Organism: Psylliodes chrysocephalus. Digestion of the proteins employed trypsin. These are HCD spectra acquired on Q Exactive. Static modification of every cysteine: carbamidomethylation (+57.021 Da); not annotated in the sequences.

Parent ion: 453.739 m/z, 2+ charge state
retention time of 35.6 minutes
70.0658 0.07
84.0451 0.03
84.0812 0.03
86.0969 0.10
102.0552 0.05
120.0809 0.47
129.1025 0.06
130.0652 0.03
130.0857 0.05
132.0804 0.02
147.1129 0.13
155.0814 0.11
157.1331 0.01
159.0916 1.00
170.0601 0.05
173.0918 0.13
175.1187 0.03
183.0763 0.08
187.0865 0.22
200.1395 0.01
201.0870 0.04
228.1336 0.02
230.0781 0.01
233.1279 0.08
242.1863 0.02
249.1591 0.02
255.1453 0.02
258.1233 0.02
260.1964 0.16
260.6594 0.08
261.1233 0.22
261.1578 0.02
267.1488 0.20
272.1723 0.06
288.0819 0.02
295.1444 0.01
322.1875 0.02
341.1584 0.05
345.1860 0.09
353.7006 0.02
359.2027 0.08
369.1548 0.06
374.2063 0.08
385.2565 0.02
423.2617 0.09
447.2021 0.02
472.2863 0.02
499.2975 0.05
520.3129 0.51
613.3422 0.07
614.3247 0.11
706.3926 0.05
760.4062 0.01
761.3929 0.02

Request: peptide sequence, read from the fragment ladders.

For precursor m/z 453.739 and charge 2+: neutral mass 905.463 Da.

In the y series, reading runs from the C-terminus and begins at water plus a proton (19.018):
y1 147.1129: +128.0951 = K
y2 260.1964: +113.0835 = L/I
y3 423.2617: +163.0653 = Y
y4 520.3129: +97.0512 = P
y5 706.3926: +186.0797 = W
From the final y ion to the whole peptide (MH+): 200.08 = a gap (could be A + E, in either order)

That gives [gap 200.08]WPYLK; these steps do not settle the rest. L = Leu or Ile.

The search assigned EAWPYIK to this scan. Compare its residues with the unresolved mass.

The gap of 200.08 is EA, calculated 200.080.
Whole peptide: calculated 905.465 Da, measured 905.463.

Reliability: 98%
Peak assignments:
70.0658	imm. P
84.0451	imm. E-H2O
84.0812	imm. K-NH3
86.0969	imm. L/I
102.0552	a_1
129.1025	y_1-H2O
130.0857	y_1-NH3
147.1129	y_1
159.0916	imm. W
173.0918	a_2
183.0763	b_2-H2O
201.0870	b_2
233.1279	int. PY-CO
242.1863	y_2-H2O
258.1233	int. AW
260.1964	y_2
260.6594	y_4++
261.1233	int. PY
345.1860	y_5-NH3++
353.7006	y_5++
369.1548	b_3-H2O
374.2063	int. PYI
423.2617	y_3
447.2021	int. WPY
520.3129	y_4
706.3926	y_5
760.4062	y_6-NH3